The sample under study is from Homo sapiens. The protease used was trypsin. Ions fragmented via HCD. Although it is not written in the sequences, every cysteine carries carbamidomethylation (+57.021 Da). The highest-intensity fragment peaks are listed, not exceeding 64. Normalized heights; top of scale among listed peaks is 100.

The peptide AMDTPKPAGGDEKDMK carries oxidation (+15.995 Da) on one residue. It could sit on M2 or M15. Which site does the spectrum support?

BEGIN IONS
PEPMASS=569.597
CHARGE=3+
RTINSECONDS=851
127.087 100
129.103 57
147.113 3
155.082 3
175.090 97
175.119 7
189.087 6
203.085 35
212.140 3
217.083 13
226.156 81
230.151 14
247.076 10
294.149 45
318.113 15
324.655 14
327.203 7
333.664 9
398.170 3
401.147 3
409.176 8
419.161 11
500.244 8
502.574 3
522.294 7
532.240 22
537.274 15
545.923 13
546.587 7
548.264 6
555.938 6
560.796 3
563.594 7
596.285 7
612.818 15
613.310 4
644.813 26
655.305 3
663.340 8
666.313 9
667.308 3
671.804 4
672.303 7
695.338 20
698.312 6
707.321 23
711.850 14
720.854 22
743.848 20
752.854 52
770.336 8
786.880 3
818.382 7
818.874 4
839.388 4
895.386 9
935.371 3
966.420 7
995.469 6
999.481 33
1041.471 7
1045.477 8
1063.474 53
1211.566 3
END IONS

The modification is placed on M15, which gives AMDTPKPAGGDEKDM[+15.9949]K. The ion evidence from y2 at 294.149, y14²⁺ at 752.854 and y10 at 1063.474 matches a modified M15 and not a modification on M2.

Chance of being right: 99%
Peak assignments:
175.090: a2
226.156: int. PK
129.103: y1-H2O
1063.474: y10
752.854: y14²⁺
294.149: y2
203.085: b2
999.481: y10-CH4SO
644.813: y12²⁺
707.321: b14²⁺
532.240: y10²⁺
720.854: y14-CH4SO²⁺
743.848: y14-H2O²⁺
695.338: y13²⁺
318.113: b3
537.274: y4
612.818: y12-CH4SO²⁺
230.151: y2-CH4SO
324.655: y5-H2O²⁺
217.083: int. DT
419.161: b4
247.076: int. MD
666.313: y5
895.386: y8
333.664: y5²⁺
409.176: y3
500.244: y10-CH4SO²⁺
663.340: y13-CH4SO²⁺
966.420: y9
563.594: p-H2O³⁺
596.285: y11²⁺
327.203: int. TPK
1041.471: b11
189.087: int. DT-CO
548.264: p-CH4SO³⁺
698.312: b14-H2O²⁺
401.147: b4-H2O
147.113: y1
398.170: int. PAGGD